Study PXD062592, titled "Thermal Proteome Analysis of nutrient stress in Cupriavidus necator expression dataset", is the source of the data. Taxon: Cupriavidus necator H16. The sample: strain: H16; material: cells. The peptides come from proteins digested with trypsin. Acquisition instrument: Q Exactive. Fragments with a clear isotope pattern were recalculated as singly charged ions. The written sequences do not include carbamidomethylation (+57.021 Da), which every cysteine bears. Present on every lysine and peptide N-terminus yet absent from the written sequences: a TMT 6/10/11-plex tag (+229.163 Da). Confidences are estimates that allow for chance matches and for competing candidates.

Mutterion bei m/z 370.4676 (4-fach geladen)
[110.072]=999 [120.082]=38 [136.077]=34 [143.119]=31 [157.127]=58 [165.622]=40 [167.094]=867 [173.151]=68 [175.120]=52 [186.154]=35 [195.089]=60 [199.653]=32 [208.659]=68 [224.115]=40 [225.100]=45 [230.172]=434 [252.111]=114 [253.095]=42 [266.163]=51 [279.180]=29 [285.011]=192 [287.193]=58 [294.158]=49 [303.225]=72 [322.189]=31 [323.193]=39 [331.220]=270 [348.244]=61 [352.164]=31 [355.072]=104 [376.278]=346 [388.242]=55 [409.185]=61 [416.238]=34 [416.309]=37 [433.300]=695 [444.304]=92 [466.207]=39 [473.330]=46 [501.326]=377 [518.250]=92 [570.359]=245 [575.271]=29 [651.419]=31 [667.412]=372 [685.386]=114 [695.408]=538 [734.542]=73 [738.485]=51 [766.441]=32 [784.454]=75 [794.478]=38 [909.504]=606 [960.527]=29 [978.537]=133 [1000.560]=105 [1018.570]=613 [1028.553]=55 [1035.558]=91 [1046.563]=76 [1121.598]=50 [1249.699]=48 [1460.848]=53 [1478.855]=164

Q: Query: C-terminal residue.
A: Lysine, i.e. K.

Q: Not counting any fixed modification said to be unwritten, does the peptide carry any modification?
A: No modifications to list.

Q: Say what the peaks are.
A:
imm H 110.072
int. GH-CO 167.094
y2 433.300
a8 1018.570
b7 909.504
b5 695.408
tag ion 230.172
b3 501.326
a5 667.412
y1 376.278
y3 570.359
precursor 1478.855
y7 978.537
y4 685.386
b8 1046.563
y5 784.454
int. GHVD 409.185
int. GH 195.089
b1 287.193
b8-H2O 1028.553
b2 388.242
int. GHV 294.158
a3 473.330
int. DH-CO 225.100
int. DH 253.095
b6 794.478
y5-H2O 766.441
int. HVD 352.164
y7-H2O 960.527

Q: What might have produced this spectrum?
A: GTIGHVDHGK
Match confidence: almost certain

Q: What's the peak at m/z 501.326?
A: At m/z 501.326 the ion is b3, which denotes the first 3 residues (GTI), charge 1+.

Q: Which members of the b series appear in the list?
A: b1, b2, b3, b5, b6, b7 and b8.

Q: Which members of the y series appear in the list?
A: y1, y2, y3, y4, y5 and y7.

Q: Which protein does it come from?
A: Elongation factor Tu (tuf1, Q0K5Z9), residues 16 to 25.